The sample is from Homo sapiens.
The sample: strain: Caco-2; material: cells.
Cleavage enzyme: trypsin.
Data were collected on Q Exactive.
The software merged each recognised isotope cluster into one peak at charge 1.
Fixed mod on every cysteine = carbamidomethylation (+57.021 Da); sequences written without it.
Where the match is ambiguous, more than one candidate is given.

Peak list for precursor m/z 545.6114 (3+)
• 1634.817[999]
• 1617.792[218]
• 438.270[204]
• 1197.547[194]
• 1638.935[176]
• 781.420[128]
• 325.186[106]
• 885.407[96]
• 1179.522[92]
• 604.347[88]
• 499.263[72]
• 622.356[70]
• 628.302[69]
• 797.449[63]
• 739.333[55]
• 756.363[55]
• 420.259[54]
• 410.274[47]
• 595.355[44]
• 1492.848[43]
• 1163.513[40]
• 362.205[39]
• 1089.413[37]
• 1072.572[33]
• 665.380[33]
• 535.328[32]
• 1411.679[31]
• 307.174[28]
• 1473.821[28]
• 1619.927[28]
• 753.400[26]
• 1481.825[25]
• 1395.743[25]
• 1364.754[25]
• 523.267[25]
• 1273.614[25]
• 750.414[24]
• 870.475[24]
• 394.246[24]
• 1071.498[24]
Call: QIT[Dehydrated]IPSQEQEHSQK
ID confidence: fair, 75%
Close rivals: n/a
Peak labels:
* 307.17 = b3-H2O
* 325.19 = b3
* 362.21 = y3
* 410.27 = a4
* 420.26 = b4-H2O
* 438.27 = b4
* 499.26 = y4
* 535.33 = b5
* 604.35 = b6-H2O
* 622.36 = b6
* 628.30 = y5
* 739.33 = y6-NH3
* 750.41 = b7
* 756.36 = y6
* 885.41 = y7
* 1197.55 = y10
* 1273.61 = b11
* 1634.82 = precursor